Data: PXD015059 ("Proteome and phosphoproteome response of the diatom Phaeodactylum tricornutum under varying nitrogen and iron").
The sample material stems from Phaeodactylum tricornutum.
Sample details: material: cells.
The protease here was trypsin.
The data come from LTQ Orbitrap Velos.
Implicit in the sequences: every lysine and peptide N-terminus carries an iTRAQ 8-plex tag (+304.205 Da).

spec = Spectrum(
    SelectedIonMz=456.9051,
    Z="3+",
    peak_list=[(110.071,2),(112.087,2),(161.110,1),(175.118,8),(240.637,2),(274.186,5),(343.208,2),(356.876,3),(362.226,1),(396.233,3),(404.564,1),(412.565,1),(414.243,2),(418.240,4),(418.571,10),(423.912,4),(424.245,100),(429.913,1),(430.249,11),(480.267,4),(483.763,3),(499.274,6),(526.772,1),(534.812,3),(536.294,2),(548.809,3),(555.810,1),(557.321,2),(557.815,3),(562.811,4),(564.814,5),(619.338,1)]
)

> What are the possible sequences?
GSSVRHS[Phospho]VR [0.99]

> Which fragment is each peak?
imm. H: 110.071
imm. R-NH3: 112.087
y(1): 175.118
y(4)-H3PO4²⁺: 240.637
y(2): 274.186
y(3)-H3PO4: 343.208
b(5)²⁺: 396.233
precursor-H3PO4³⁺: 424.245
y(4)-H3PO4: 480.267
b(7)-H3PO4²⁺: 499.274
b(3): 536.294
b(8)-H3PO4²⁺: 548.809

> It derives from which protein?
Leucine-rich repeat-containing N-terminal plant-type domain-containing protein (PHATRDRAFT_46212, B7G0G8), residues 212 to 220.

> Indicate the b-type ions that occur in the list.
b3 and b5.

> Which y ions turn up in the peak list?
y1 and y2.

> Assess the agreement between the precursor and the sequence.
Theoretical m/z = 456.9065, thus error = -3.1 ppm.